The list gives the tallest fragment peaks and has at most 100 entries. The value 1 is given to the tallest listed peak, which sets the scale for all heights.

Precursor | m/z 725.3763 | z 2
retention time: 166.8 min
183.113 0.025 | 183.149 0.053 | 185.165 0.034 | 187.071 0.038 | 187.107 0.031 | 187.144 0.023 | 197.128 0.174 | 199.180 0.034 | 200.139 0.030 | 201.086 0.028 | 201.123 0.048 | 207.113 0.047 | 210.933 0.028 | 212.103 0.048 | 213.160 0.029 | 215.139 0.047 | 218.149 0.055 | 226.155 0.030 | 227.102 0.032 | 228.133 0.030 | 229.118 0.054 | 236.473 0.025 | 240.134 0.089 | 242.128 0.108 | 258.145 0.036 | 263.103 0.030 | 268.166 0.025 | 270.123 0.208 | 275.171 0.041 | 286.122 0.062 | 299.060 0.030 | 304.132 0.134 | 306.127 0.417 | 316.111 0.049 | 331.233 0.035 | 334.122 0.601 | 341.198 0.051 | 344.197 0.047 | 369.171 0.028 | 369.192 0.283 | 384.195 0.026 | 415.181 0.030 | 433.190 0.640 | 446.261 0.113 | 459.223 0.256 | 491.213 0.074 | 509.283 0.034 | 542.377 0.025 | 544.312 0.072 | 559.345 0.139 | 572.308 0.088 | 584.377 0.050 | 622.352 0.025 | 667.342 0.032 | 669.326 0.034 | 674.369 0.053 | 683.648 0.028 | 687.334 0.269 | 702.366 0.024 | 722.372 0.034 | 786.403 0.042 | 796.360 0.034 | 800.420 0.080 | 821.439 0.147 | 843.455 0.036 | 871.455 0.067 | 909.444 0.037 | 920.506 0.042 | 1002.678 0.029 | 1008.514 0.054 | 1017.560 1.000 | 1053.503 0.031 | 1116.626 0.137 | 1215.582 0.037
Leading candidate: M(ox)WVPVFDIDLAK
Reliability: confident, 99%
PTMs: oxidation on M1 | Elemental formula: C69H104N14O18S | Calculated mass: 1448.7374 Da | Intensity explained: 72% | From protein: NADH dehydrogenase I, 23 kDa subunit (ndhI, Q8KEB8) | Protein's organism: Chlorobaculum tepidum | Observed mass: 1448.738 Da
Interpreted peaks: int VP (197.128), y2-18 (200.139), y2-17 (201.123), y2 (218.149), int DI (229.118), int FD (263.103), b2-64 (270.123), a2 (306.127), b2-18 (316.111), y3 (331.233), b2 (334.122), int PVF (344.197), b3-64 (369.192), b3-18 (415.181), b3 (433.190), y4 (446.261), int PVFD (459.223), int FDID (491.213), y9^2 (509.283), y5 (559.345), int PVFDI (572.308), y6 (674.369), int PVFDID (687.334), y7 (821.439), y8 (920.506), y9 (1017.560), y10 (1116.626)

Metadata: The sample comes from Chlorobaculum tepidum TLS. Proteins were digested with trypsin. The spectra were recorded with HCD fragmentation.